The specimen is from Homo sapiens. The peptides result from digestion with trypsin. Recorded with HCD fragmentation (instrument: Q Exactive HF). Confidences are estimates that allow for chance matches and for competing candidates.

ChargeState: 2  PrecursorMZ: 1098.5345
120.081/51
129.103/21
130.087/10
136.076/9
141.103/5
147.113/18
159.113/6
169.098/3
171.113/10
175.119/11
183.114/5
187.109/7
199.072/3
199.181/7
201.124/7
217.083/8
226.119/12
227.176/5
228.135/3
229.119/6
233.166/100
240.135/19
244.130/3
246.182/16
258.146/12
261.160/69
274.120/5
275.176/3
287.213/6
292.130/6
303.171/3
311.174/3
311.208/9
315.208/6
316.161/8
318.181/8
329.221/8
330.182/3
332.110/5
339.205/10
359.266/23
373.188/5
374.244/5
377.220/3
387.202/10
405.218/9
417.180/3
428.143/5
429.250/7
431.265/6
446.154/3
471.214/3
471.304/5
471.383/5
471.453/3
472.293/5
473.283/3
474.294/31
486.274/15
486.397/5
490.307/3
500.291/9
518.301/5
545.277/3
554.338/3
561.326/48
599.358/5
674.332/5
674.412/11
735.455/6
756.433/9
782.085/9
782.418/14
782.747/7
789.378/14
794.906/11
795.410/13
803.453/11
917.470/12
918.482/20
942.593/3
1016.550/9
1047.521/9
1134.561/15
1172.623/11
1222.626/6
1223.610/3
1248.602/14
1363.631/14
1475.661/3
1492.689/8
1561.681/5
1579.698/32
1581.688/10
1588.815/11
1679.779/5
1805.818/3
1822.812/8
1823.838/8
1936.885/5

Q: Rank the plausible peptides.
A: FIIGSVSEDNSEDEISN(+0.98)LVK
ID confidence: very high, 99%

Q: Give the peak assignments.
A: 147.11 y_1, 246.18 y_2, 359.27 y_3, 474.29 y_4, 561.33 y_5, 674.41 y_6, 803.45 y_7, 918.48 y_8, 1047.52 y_9, 1134.56 y_10, 1248.60 y_11, 1363.63 y_12, 1579.70 y_14, 1822.81 y_17, 261.16 b_2, 374.24 b_3, 431.27 b_4, 518.30 b_5, 129.10 y_1-H2O, 130.09 y_1-NH3, 1561.68 y_14-H2O, 500.29 b_5-H2O, 599.36 b_6-H2O, 233.17 a_2, 490.31 a_5, 159.11 internal SV-CO, 169.10 internal SV-H2O, 171.11 internal IG, 183.11 internal IS-H2O, 187.11 internal SV, 199.07 internal SE-H2O, 199.18 internal II-CO, 201.12 internal IS, 217.08 internal SE, 226.12 internal GSV-H2O, 227.18 internal II, 229.12 internal N(+0.98)L, 240.14 internal IGS-H2O, 244.13 internal GSV, 258.15 internal IGS, 332.11 internal SED, 446.15 internal SEDN, 120.08 imm. F

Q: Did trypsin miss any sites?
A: No.

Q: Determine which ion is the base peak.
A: The annotation at m/z 233.166 is a_2, which stands for the first 2 residues (FI), charge 1+, minus CO.

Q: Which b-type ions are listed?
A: b2, b3, b4 and b5.

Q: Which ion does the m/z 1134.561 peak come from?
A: What appears at m/z 1134.561 is y_10, namely the last 10 residues (SEDEISNLVK), charge 1+.